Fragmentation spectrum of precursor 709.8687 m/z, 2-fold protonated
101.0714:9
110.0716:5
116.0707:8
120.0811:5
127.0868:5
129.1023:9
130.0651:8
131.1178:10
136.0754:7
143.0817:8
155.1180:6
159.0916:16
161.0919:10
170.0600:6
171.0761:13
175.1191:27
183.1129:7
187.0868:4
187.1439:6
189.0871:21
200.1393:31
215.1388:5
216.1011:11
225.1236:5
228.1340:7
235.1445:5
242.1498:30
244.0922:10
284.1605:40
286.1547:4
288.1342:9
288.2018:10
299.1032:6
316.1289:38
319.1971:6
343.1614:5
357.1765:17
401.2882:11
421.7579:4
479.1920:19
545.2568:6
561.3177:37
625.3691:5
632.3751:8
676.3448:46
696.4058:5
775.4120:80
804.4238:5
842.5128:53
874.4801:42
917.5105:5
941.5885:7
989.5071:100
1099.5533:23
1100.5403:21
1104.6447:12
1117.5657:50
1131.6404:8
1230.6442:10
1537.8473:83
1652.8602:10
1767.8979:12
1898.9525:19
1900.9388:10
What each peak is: y1 +R = 175.1191, y2 +I = 288.2018, y3 +I = 401.2882, y4 +C[Carbamidomethyl] = 561.3177, y5 +D = 676.3448, y6 +V = 775.4120, y7 +V = 874.4801, y8 +D = 989.5071, y9 +Q = 1117.5657, y10 +L = 1230.6442, b2 +ST = 189.0871, b5 +LQD = 545.2568, y9-H2O = 1099.5533, y9-NH3 = 1100.5403, b2-H2O = 171.0761, b3-H2O = 284.1605, a2 = 161.0919, int(TL-CO) = 187.1439, int(TL) = 215.1388, int(LQ) = 242.1498, int(QD) = 244.0922, int(QDV) = 343.1614, int(LQD) = 357.1765, immonium Q = 101.0714
Proposed peptide: STLQDVVDC[Carbamidomethyl]IIR
P(correct): 99%
Molecular formula: C59H103N17O21S
Monoisotopic mass: 1417.7235 Da
Mass error: -0.5 ppm
Explained intensity: 56%
From protein: Phosphoglucomutase-2 (NEMVEDRAFT_v1g163252, A7RVP4)
Residues: 582-593
Taxon: Nematostella vectensis
Precursor neutral mass: 1417.723 Da

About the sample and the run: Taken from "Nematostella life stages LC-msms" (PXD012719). The sample analysed here came from Nematostella vectensis. Digestion enzyme: trypsin. Measurements were performed with Q Exactive as the instrument. These are deconvoluted peaks, so an ion of higher charge, the precursor included, can appear at its 1+ m/z.